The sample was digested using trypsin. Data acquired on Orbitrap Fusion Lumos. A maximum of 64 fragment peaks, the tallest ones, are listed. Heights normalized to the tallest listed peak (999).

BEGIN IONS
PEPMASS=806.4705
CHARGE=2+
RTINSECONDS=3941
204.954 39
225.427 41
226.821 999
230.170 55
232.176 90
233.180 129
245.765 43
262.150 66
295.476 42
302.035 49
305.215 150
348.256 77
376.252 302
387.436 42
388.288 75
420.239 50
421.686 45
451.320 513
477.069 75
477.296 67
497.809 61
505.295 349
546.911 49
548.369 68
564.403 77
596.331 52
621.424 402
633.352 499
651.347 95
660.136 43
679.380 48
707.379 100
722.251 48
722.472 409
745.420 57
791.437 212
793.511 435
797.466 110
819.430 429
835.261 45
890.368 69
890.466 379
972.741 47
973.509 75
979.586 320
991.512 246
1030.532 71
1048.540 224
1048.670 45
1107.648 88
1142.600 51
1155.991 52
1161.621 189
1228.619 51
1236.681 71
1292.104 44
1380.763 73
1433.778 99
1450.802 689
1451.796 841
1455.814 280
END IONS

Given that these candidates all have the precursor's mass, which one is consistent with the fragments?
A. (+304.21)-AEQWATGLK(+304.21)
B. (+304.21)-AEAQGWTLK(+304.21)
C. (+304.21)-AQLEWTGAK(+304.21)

A; (+304.21)-AEQWATGLK(+304.21). Match counts for b and y ions: 16 for A, 8 for B and 4 for C.

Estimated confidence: high, 99%
What each peak is:
  451.32 y1
  633.35 b3
  793.51 y5
  819.43 b4
  722.47 y4
  621.42 y3
  890.47 b5
  505.30 b2
  979.59 y6
  376.25 b1
  991.51 b6
  1048.54 b7
  791.44 a4
  1161.62 b8
  305.22 intact tag
  797.47 p-H2O++
  1107.65 y7
  564.40 y2
  348.26 a1
  973.51 b6-H2O
  1030.53 b7-H2O
  1236.68 y8
  477.30 a2